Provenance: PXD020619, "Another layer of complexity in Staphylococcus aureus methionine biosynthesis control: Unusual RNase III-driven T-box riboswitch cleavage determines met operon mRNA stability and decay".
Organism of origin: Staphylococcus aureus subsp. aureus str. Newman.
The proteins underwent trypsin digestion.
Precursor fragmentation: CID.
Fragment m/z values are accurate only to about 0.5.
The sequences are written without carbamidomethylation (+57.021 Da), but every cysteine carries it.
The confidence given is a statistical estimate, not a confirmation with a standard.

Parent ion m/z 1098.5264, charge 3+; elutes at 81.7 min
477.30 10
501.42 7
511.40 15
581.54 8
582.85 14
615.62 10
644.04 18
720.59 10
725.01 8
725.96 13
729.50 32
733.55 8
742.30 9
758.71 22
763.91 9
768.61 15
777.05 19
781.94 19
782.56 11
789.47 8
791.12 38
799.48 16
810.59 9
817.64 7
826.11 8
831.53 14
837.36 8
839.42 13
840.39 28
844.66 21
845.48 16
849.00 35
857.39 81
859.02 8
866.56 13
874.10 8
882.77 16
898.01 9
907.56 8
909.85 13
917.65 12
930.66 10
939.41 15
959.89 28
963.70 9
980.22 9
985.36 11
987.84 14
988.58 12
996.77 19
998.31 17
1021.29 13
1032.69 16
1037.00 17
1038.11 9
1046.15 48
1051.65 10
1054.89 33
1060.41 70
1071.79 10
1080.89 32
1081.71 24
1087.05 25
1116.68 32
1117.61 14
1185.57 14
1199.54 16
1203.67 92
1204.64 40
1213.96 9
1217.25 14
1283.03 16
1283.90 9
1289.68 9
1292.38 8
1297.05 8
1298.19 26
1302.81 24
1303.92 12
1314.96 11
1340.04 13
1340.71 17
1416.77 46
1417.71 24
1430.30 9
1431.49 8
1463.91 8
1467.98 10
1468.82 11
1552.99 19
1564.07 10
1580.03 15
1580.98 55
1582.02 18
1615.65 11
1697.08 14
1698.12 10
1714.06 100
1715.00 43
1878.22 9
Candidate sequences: {"DGEDFK[Label:13C(6)15N(2)]R[Label:13C(6)15N(4)]PSSVSGSIPSINVSGSQDNNTTNR[Label:13C(6)15N(4)]": 0.99}
Modified residues: a heavy SILAC label on K6, a heavy SILAC label on R7 and a heavy SILAC label on R31
Molecular formula: C114[13C]18H213N33[15N]10O54
Theoretical neutral mass: 3292.5550 Da
Mass error: +0.7 ppm
Share of listed intensity explained: 51%
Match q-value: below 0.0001
Taxon: Staphylococcus aureus
Residues the ladder does not order: G2-R7, S9-S14, P16-I18, G22-Q24, T28-R31
Peak assignments:
y16	1714.06
y11	1203.67
y16²⁺	857.39
y30³⁺	1060.41
b15	1580.98
b20²⁺	1046.15
y13	1416.77
y16 13C	1715.00
y11 13C	1204.64
b15²⁺	791.12
y10	1116.68
y6	729.50
b21-H2O²⁺	1080.89
y12	1302.81
y13 13C	1417.71
y7	844.66
b19²⁺	996.77
b15 13C	1582.02
b9-H2O	1032.69
b19-H2O²⁺	987.84
y10 13C	1117.61
b7	866.56
y12 13C	1303.92
b14 13C	1468.82
b18-H2O²⁺	930.66
y5	615.62
b14	1467.98
b18	1878.22
b8	963.70
b17-H2O²⁺	874.10
b24³⁺	817.64
y4	501.42